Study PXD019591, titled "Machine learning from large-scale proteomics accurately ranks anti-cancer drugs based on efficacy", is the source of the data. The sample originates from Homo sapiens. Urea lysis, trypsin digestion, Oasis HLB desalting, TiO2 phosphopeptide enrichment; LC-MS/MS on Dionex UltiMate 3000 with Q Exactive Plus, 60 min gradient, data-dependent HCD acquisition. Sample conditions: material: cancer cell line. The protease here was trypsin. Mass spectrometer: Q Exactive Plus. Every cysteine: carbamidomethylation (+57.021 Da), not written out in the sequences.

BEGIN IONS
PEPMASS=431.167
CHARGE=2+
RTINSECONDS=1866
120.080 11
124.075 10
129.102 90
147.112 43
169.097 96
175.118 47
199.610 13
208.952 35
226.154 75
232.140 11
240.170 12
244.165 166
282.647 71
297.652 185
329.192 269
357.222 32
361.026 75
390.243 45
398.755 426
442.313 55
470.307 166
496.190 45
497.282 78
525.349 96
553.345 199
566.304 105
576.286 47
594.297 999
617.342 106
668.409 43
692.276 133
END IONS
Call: VS[Phospho]VS[Phospho]PGR, high
Modified residues: phosphorylation on S2 and phosphorylation on S4
Formula: C29H54N10O16P2
Calculated monoisotopic mass: 860.3194 Da
Matched intensity: 15%
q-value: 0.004
Observed mass: 860.319 Da
Order not shown by the fragments: V1-V3
Fragment matches: 329.19 -> y3; 169.10 -> b2-98; 497.28 -> y5-98; 175.12 -> y1; 496.19 -> y4; 199.61 -> y4-98(2+); 232.14 -> y2